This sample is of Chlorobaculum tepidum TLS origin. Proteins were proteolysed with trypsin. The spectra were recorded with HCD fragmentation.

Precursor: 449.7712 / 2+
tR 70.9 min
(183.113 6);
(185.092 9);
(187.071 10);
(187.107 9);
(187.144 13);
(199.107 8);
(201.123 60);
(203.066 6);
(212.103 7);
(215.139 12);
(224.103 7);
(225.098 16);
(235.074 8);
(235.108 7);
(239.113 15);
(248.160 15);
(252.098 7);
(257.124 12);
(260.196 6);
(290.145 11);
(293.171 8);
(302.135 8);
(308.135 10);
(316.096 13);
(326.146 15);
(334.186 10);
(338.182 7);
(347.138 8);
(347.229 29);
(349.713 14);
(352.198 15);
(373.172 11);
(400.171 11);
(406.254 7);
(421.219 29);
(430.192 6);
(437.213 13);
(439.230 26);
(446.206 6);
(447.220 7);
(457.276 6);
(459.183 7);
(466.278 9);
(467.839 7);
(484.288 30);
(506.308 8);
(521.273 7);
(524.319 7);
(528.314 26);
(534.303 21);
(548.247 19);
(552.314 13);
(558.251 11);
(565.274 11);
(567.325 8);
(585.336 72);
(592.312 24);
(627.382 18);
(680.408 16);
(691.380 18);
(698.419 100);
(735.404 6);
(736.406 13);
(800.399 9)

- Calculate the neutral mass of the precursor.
  897.528 Da. Working: subtract the proton mass 1.00728 from the m/z, then multiply by 2.

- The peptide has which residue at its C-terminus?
  Residue: lysine (K).

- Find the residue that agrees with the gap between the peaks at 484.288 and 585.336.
  The residue mass of threonine (T) is 101.048, which matches the gap of 101.048.

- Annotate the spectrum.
  y(2) 260.196 | y(3) 347.229 | y(4) 484.288 | y(5) 585.336 | y(5)^2 293.171 | y(6) 698.419 | y(6)^2 349.713 | y(7)^2 406.254 | b(2) 201.123 | b(5) 552.314 | y(4)-H2O 466.278 | y(5)-H2O 567.325 | y(6)-H2O 680.408 | b(2)-H2O 183.113 | b(5)-H2O 534.303 | a(5) 524.319 | internal LT-CO 187.144 | internal LT 215.139 | internal HS 225.098 | internal TH 239.113 | internal THS-H2O 308.135 | internal THS 326.146 | internal LTH-H2O 334.186 | internal HSI 338.182 | internal LTH 352.198 | internal LTHS 439.230

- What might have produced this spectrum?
  SLLTHSIK (0.99)

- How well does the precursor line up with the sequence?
  Error -0.6 ppm vs. calculated m/z 449.7715.

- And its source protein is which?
  Small ribosomal subunit protein bS18 (rpsR, Q8KAM3), residues 51 to 58.

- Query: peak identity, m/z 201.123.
  The ion b(2) accounts for m/z 201.123: the first 2 residues (SL), charge 1+.

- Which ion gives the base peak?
  m/z 698.419 is assigned as y(6), that is, the last 6 residues (LTHSIK), charge 1+.